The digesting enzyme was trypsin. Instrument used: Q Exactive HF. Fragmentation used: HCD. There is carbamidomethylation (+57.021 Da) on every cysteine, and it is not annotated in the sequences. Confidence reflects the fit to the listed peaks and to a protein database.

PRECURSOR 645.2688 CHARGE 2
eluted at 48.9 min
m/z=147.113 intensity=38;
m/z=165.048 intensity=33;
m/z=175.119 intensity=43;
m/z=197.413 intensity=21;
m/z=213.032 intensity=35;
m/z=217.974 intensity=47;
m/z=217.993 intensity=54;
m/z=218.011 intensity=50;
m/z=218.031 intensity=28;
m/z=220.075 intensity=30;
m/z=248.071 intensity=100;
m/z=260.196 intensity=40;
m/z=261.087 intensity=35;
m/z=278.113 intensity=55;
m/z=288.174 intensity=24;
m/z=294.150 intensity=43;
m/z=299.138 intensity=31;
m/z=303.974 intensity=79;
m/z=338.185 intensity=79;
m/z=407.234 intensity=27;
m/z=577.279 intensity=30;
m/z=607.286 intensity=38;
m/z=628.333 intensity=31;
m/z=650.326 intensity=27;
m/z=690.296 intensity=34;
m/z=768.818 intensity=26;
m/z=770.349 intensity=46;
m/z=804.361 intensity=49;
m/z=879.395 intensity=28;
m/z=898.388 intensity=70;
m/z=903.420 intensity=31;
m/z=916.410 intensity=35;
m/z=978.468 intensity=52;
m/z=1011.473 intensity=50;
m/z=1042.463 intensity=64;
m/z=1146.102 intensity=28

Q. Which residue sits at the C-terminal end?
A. Lysine, symbol K.

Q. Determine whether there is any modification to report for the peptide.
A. Yes; oxidation on M9.

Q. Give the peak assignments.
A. 147.113 [y(1)], 294.150 [y(2)], 407.234 [y(3)], 650.326 [y(5)], 879.395 [y(7)], 1042.463 [y(8)], 248.071 [b(2)], 978.468 [y(8)-CH4SO], 220.075 [a(2)]

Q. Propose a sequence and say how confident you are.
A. SCYNDGWLM[Oxidation]K
Probability: 0.99

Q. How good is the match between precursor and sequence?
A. From the calculated m/z, 645.2681, an error of +1.1 ppm follows.

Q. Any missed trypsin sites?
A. There are none.

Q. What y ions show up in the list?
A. y1, y2, y3, y5, y7 and y8.